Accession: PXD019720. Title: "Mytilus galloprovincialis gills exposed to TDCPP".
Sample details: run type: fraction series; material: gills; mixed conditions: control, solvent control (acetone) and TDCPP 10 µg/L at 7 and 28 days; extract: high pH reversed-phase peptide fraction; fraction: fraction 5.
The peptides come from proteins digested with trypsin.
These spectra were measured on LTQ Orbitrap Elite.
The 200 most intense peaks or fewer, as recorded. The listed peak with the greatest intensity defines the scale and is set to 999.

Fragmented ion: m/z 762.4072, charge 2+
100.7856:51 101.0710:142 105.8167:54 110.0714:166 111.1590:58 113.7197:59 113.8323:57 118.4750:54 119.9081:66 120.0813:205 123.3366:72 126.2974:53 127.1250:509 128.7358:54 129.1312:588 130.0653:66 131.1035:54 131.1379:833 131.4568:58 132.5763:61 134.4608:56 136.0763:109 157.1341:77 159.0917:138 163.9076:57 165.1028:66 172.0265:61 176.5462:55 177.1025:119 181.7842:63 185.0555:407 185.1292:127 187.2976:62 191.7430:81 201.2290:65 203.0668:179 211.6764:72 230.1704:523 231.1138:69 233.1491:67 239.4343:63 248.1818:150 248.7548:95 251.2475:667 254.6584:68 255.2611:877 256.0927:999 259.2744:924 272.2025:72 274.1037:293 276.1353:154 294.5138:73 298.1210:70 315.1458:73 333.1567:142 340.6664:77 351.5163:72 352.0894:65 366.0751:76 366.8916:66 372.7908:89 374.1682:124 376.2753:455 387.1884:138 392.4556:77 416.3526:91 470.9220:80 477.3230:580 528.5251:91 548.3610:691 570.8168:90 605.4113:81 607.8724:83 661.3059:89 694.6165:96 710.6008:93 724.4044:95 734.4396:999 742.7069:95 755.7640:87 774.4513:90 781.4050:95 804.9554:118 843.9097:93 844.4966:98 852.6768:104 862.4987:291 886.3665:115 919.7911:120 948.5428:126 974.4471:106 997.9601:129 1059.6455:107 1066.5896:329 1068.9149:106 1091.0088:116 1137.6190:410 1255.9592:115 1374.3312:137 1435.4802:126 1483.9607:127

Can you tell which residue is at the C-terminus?
Residue: lysine (K).

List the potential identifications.
DSAIAGFQWATK(+229.16) (confident)

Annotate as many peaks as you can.
376.2753 y1 | 477.3230 y2 | 548.3610 y3 | 734.4396 y4 | 862.4987 y5 | 1066.5896 y7 | 1137.6190 y8 | 203.0668 b2 | 274.1037 b3 | 387.1884 b4 | 185.0555 b2-H2O | 256.0927 b3-H2O | 276.1353 internal AGF | 333.1567 internal GFQ | 101.0710 immonium Q | 120.0813 immonium F | 159.0917 immonium W | 230.1704 intact tag | 127.1250 tag reporter | 129.1312 tag reporter | 131.1379 tag reporter